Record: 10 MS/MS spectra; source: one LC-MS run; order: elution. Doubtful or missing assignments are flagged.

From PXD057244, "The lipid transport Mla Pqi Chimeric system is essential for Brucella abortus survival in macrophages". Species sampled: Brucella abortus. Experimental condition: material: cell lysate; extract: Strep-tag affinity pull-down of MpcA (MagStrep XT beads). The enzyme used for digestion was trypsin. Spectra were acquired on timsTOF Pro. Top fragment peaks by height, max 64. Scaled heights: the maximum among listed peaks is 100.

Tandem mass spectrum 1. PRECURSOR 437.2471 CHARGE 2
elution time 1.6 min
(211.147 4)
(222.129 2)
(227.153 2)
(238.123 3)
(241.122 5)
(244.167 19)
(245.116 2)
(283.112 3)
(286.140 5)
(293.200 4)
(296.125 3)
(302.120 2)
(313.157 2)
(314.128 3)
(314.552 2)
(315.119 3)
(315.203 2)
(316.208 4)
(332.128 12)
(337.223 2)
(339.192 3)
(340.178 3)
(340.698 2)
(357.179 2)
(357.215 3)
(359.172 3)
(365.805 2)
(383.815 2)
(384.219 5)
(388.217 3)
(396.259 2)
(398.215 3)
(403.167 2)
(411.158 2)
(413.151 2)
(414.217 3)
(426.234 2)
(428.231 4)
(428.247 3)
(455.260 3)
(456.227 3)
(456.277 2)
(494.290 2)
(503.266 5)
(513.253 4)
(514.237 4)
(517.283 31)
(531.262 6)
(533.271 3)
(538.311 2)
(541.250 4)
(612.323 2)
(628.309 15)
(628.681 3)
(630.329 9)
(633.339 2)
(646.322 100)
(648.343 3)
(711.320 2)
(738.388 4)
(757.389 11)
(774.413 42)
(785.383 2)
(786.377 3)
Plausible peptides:
1) VKEAMAPK | confident
Modifications: none
Error: +0.8 ppm
Protein: Beta-casein (CSN2, P02666)
Residues: 113-120
What each peak is:
* 244.167 = y2
* 315.203 = y3
* 517.283 = y5
* 646.322 = y6
* 774.413 = y7
* 357.215 = b3
* 428.247 = b4
* 630.329 = b6
* 428.231 = y4-18
* 628.309 = y6-18
* 757.389 = y7-17
* 211.147 = b2-17
* 612.323 = b6-18
* 332.128 = int EAM
* 403.167 = int EAMA

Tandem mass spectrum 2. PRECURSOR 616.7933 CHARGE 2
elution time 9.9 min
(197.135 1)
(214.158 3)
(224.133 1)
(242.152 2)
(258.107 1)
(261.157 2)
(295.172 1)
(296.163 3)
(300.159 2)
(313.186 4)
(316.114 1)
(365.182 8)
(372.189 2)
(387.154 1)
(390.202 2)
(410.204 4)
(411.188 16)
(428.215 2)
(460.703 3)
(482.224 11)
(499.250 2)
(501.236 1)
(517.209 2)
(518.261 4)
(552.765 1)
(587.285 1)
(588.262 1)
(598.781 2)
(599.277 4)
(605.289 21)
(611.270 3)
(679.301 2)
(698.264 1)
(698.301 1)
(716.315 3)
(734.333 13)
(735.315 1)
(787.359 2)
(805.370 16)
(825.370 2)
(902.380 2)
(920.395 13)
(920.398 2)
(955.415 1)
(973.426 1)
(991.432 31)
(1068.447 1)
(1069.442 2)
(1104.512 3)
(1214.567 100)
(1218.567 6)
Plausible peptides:
1) QLADAESQENK | confident
Modifications: none
Error: +3.2 ppm
Protein: Chaperone protein ClpB (clpB, Q57B27)
Residues: 513-523
What each peak is:
* 261.157 = y2
* 390.202 = y3
* 518.261 = y4
* 605.289 = y5
* 734.333 = y6
* 805.370 = y7
* 920.395 = y8
* 460.703 = y8(2+)
* 991.432 = y9
* 1104.512 = y10
* 552.765 = y10(2+)
* 242.152 = b2
* 313.186 = b3
* 428.215 = b4
* 499.250 = b5
* 372.189 = y3-18
* 501.236 = y4-17
* 587.285 = y5-18
* 588.262 = y5-17
* 716.315 = y6-18
* 787.359 = y7-18
* 902.380 = y8-18
* 973.426 = y9-18
* 295.172 = b3-18
* 296.163 = b3-17
* 410.204 = b4-18
* 411.188 = b4-17
* 482.224 = b5-17
* 611.270 = b6-17
* 698.301 = b7-17
* 825.370 = b8-18
* 955.415 = b9-17
* 1068.447 = b10-18
* 1069.442 = b10-17
* 214.158 = a2
* 258.107 = int QE
* 300.159 = int LAD
* 316.114 = int DAE
* 387.154 = int ADAE

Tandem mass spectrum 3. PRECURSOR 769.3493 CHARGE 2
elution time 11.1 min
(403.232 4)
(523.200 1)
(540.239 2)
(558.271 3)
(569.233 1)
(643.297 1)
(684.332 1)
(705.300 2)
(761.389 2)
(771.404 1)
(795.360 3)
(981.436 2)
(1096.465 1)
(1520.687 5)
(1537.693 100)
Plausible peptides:
1) KAAGNDGENYDEVR | probable
Modifications: none
Error: +2.3 ppm
Protein: Probable transcriptional regulatory protein BruAb1_1702 (BruAb1_1702, Q57BG3)
Residues: 72-85
What each peak is:
* 403.232 = y3
* 795.360 = y6
* 981.436 = y8
* 1096.465 = y9
* 705.300 = y13(2+)
* 540.239 = b6-17
* 1537.693 = p

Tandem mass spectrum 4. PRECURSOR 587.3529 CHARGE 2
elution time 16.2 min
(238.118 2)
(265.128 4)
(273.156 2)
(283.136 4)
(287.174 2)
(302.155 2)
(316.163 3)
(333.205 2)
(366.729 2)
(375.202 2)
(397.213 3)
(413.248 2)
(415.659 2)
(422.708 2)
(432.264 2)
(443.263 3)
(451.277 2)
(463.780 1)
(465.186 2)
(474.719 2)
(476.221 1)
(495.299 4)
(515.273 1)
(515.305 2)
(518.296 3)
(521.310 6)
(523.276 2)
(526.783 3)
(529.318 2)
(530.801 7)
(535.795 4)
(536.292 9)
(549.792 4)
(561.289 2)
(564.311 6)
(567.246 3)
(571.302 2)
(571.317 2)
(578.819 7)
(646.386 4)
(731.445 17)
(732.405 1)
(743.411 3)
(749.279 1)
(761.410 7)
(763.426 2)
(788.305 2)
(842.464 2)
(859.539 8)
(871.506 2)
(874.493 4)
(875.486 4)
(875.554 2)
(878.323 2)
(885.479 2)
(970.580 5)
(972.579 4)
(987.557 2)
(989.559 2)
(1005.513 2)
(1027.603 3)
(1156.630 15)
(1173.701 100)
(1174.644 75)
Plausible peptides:
1) GKEKPIAFVGK | probable
Modifications: none
Error: -0.4 ppm
Protein: Probable cytosol aminopeptidase (pepA, Q57E51)
Residues: 253-263
What each peak is:
* 521.310 = y5
* 731.445 = y7
* 859.539 = y8
* 443.263 = b4
* 871.506 = b8
* 970.580 = b9
* 1027.603 = b10
* 432.264 = y4-18
* 287.174 = a3
* 1173.701 = p

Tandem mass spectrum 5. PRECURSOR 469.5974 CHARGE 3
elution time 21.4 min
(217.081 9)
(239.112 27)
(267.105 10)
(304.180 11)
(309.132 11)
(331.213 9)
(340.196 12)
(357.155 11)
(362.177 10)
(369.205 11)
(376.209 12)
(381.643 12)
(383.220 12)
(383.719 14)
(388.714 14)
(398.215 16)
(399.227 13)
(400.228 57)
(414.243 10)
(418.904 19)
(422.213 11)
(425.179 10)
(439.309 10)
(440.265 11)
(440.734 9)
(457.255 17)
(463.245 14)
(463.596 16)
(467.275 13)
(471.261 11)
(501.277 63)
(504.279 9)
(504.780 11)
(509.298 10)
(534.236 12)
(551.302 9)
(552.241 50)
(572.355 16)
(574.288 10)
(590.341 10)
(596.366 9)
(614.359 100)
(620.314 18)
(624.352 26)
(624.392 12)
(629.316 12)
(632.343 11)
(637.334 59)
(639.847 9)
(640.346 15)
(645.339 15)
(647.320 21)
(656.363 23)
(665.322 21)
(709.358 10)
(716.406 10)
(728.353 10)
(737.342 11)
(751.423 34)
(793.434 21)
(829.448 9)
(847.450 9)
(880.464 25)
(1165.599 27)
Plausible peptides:
1) KLGLDEHLTPQR | confident
Modifications: none
Error: +1.9 ppm
Protein: Fe-S metabolism associated domain-containing protein (BruAb1_0596, Q57EG0)
Residues: 108-119
What each peak is:
* 400.228 = y3
* 501.277 = y4
* 614.359 = y5
* 751.423 = y6
* 376.209 = y6(2+)
* 880.464 = y7
* 440.734 = y7(2+)
* 1165.599 = y10
* 639.847 = y11(2+)
* 656.363 = b6
* 793.434 = b7
* 504.279 = b9(2+)
* 574.288 = y10-18(2+)
* 463.596 = p-18(3+)

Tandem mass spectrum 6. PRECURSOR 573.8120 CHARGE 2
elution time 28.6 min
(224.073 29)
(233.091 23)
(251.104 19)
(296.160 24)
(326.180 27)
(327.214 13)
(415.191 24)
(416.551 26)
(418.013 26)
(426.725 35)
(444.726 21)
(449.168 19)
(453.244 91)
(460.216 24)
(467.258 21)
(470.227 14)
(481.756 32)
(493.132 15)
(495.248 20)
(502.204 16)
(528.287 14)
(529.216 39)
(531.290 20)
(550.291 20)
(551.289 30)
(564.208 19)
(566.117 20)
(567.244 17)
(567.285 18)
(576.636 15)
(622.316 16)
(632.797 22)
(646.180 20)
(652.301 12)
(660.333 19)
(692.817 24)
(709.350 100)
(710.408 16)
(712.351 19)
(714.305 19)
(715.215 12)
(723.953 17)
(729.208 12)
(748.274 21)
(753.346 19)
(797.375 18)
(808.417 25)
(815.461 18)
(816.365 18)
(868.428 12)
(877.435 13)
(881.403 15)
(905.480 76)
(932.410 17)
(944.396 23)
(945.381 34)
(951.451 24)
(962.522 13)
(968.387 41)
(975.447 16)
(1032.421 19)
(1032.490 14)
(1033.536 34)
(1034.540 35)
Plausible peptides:
1) IAGPVSAFEQK | confident
Modifications: none
Error: +1.2 ppm
Protein: Bifunctional protein GlmU (glmU, Q577Y2)
Residues: 69-79
What each peak is:
* 551.289 = y4
* 622.316 = y5
* 709.350 = y6
* 808.417 = y7
* 905.480 = y8
* 453.244 = y8(2+)
* 481.756 = y9(2+)
* 1033.536 = y10
* 444.726 = y8-17(2+)
* 1034.540 = y10 13C

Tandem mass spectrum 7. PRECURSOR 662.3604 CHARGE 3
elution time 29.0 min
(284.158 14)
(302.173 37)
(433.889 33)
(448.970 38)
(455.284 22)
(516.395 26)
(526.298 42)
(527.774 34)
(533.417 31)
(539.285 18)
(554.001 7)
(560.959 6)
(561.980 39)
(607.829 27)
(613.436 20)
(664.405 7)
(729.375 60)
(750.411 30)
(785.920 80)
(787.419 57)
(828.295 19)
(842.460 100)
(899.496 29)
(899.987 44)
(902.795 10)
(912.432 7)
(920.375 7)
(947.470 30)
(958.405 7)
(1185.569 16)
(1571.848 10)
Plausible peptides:
1) STLILDQYHADDPLKKK | probable
Modifications: none
Error: -1.8 ppm
Protein: Ribonucleoside-diphosphate reductase subunit beta (nrdF, Q577C9)
Residues: 145-161
What each peak is:
* 516.395 = y4
* 613.436 = y5
* 526.298 = y9(2+)
* 607.829 = y10(2+)
* 729.375 = y12(2+)
* 785.920 = y13(2+)
* 842.460 = y14(2+)
* 302.173 = b3
* 284.158 = b3-18
* 527.774 = b9-17(2+)

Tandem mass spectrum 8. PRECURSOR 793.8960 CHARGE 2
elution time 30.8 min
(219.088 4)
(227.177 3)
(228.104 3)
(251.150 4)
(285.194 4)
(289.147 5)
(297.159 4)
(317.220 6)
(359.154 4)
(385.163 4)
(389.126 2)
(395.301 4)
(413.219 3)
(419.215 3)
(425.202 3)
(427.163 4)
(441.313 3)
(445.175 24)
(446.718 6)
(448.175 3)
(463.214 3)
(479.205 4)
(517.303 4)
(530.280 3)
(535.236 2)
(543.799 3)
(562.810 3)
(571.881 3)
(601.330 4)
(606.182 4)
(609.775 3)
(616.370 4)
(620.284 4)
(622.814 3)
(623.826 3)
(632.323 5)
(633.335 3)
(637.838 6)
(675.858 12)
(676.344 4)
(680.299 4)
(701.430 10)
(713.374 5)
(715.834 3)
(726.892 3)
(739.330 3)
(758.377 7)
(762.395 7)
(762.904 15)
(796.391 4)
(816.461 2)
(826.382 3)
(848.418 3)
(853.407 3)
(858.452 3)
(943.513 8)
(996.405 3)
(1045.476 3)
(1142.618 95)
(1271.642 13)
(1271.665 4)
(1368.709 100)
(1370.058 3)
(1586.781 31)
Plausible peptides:
1) AM[+15.9949]PEPTGADAISLAAR | probable
Modifications: oxidation on M2
Error: +0.3 ppm
Protein: Pyruvate kinase (pyk, Q57BD3)
Residues: 347-362
What each peak is:
* 517.303 = y5
* 701.430 = y7
* 816.461 = y8
* 1142.618 = y12
* 1271.665 = y13
* 1368.709 = y14
* 758.377 = y15(2+)
* 445.175 = b4
* 562.810 = y12-18(2+)
* 675.858 = y14-18(2+)
* 676.344 = y14-17(2+)
* 427.163 = b4-18
* 1586.781 = p
* 425.202 = int PEPT

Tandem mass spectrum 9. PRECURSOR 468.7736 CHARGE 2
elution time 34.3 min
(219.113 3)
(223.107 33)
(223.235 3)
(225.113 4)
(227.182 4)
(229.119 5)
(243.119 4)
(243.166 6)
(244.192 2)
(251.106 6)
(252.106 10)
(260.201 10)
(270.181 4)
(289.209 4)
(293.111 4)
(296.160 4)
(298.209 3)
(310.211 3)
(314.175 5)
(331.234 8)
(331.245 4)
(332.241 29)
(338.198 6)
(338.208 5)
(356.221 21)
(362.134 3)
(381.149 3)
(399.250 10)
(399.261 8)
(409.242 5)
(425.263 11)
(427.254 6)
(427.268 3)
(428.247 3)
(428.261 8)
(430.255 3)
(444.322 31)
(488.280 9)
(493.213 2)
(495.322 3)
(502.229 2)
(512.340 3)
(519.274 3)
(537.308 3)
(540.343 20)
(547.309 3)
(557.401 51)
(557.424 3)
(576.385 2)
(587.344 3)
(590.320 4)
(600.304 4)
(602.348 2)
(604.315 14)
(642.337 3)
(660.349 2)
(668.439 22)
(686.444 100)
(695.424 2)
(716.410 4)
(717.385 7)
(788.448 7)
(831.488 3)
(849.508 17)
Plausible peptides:
1) SYEIIALK | confident
Modifications: none
Error: -0.1 ppm
Protein: Transcription elongation factor GreA (greA, Q57C09)
Residues: 148-155
What each peak is:
* 260.201 = y2
* 331.234 = y3
* 444.322 = y4
* 557.401 = y5
* 686.444 = y6
* 849.508 = y7
* 425.263 = y7(2+)
* 251.106 = b2
* 243.166 = y2-17
* 668.439 = y6-18
* 831.488 = y7-18
* 362.134 = b3-18
* 223.107 = a2
* 338.208 = int EII-18
* 356.221 = int EII
* 427.254 = int EIIA

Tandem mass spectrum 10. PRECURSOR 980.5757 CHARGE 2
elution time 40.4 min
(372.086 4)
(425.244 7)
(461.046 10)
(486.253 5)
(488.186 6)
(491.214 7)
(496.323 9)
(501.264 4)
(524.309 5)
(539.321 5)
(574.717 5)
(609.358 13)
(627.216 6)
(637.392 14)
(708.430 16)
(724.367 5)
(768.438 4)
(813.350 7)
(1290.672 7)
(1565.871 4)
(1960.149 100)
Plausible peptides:
1) VPVVELAPAIEVEKPEIK | possible
What each peak is:
* 1565.871 = y14
* 524.309 = b5
* 637.392 = b6
* 708.430 = b7
* 1960.149 = p